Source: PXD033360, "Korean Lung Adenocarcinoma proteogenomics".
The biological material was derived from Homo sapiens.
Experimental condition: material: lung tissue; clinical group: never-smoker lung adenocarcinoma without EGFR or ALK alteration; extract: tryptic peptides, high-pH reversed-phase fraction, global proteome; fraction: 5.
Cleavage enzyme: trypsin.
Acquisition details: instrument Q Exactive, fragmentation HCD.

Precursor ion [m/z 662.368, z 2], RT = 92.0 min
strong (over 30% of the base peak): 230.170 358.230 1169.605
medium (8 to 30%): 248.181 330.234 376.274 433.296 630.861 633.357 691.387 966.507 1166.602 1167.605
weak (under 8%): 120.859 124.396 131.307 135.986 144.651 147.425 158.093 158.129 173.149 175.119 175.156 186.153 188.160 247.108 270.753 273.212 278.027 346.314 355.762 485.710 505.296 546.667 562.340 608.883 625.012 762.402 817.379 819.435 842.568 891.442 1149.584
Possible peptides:
1. [TMT6plex]-QFQEEGK[TMT6plex]	very strong, 99%
PTMs: a TMT 6/10/11-plex tag on the N-terminus and a TMT 6/10/11-plex tag on K7
Monoisotopic mass: 1322.7236 Da
Backbone bonds with an ion: 6 of 6
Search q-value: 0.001
Protein: Actin-related protein 2/3 complex subunit 2 (ARPC2, O15144)
Position in protein: 130-136
Organism: Homo sapiens
Neutral mass: 1322.721 Da
Residues whose order the peaks leave open: none
Peaks accounted for: y1 = 376.274, y2 = 433.296, y3 = 562.340, y4 = 691.387, y5 = 819.435, y6 = 966.507, b1 = 358.230, b2 = 505.296, b3 = 633.357, b4 = 762.402, b5 = 891.442, a1 = 330.234, cleaved tag = 230.170